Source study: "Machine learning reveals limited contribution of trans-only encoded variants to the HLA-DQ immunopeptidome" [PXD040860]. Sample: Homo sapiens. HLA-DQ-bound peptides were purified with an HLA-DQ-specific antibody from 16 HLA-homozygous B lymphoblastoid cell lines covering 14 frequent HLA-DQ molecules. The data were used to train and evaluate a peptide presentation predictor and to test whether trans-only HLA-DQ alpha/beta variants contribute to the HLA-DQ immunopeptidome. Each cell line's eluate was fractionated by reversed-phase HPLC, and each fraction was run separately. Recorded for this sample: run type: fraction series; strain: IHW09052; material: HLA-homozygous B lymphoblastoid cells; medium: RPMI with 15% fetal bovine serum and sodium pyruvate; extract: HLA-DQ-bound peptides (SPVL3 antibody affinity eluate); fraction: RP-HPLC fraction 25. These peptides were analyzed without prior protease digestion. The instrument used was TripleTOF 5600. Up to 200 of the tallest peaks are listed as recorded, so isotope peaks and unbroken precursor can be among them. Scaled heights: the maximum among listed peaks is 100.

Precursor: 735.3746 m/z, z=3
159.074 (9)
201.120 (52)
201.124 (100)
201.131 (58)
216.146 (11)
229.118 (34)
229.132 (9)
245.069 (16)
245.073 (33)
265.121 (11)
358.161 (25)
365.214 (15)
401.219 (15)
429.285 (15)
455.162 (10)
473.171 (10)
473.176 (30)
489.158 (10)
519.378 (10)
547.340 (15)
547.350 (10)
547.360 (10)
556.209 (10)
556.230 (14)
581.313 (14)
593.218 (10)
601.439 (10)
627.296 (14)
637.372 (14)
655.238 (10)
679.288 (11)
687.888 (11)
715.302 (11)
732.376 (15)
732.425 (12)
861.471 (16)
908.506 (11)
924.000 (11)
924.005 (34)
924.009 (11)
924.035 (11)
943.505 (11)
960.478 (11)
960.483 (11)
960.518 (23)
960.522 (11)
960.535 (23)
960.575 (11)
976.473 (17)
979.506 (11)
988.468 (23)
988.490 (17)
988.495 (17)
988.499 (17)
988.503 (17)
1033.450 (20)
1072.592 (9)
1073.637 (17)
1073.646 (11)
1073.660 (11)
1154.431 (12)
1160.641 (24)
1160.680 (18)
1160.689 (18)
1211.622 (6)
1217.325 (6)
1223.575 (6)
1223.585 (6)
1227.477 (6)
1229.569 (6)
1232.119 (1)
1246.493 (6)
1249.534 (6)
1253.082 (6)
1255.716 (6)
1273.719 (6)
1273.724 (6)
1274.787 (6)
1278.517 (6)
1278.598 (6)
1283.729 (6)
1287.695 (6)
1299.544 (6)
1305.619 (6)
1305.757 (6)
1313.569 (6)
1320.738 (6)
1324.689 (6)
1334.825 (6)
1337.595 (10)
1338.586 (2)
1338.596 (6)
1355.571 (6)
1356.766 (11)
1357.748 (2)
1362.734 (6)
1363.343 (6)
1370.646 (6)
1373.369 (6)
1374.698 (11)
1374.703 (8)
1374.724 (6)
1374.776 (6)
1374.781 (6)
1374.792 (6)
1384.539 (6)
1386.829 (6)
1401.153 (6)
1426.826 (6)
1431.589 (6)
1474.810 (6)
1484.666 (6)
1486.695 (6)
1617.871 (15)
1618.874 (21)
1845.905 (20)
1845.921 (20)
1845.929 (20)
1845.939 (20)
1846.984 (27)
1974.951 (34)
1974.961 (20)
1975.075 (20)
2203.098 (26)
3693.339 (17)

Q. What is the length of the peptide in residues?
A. Length: 19 residues.

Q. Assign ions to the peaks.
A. {"547.34": "y4", "732.43": "y6 +AN", "861.47": "y7 +E", "960.52": "y8 +V", "1073.64": "y9 +I", "1160.64": "y10 +S", "1273.72": "y11 +I", "637.37": "y11++", "1374.78": "y12 +T", "687.89": "y12++", "1618.87": "y14 +DE", "1846.98": "y16 +DL", "924.00": "y16++", "988.50": "y17++ +E", "229.12": "b2 +DL", "358.16": "b3 +E", "473.18": "b4 +D", "943.51": "y8-NH3", "1255.72": "y11-H2O", "1356.77": "y12-H2O", "1357.75": "y12-NH3", "979.51": "y17-H2O++", "455.16": "b4-H2O", "201.12": "a2"}

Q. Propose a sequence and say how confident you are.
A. DLEDLDETISIVEANPRKF [almost certain]